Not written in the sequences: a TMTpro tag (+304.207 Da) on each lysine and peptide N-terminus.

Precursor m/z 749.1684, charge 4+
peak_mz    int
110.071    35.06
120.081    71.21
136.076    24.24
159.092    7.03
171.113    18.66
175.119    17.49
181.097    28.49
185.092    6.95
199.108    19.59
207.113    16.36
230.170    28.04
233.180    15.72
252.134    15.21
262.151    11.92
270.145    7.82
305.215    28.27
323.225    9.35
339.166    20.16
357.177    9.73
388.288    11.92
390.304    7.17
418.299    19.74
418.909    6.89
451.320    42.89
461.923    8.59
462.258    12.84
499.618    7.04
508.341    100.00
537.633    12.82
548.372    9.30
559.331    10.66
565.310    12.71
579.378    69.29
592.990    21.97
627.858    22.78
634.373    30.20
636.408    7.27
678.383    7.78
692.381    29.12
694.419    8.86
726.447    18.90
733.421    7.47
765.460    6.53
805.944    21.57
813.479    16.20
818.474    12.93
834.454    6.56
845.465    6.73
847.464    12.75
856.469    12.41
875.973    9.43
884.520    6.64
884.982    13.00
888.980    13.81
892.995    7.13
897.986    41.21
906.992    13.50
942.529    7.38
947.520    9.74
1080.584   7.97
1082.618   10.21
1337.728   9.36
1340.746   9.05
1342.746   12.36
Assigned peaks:
110.071  Imm-H
120.081  Imm-F
171.113  int. PT-CO
181.097  int. PT-H2O
199.108  int. PT
252.134  int. PTA-H2O
270.145  int. PTA
305.215  cleaved tag
339.166  int. ELN-H2O
357.177  int. ELN
418.909  b8^3
451.320  y1
461.923  b9^3
462.258  b9^3 isotope
499.618  b10^3
508.341  y2
537.633  b11^3
559.331  b7^2
579.378  y3
627.858  b8^2
634.373  b3
692.381  b9^2
726.447  y4
805.944  b11^2
813.479  y5
847.464  b12-H2O^2
856.469  b12^2
884.520  y6
897.986  b13-H2O^2
906.992  b13^2
947.520  b14-H2O^2
1082.618  y8
Proposed peptide: TIDDRIVHELNTTVPTASFAGK 0.98
Monoisotopic mass: 2992.6479 Da
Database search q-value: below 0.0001
Protein's organism: Homo sapiens
Order not fixed by the main ion series: T1-D3, D4-V7, P15-T16

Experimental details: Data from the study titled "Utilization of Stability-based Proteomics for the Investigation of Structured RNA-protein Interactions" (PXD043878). Taxon: Homo sapiens. Recorded for this sample: strain: LNCaP; material: nuclear lysate. Peptides were produced with trypsin as the protease. Data were collected with HCD fragmentation on Orbitrap Exploris 480.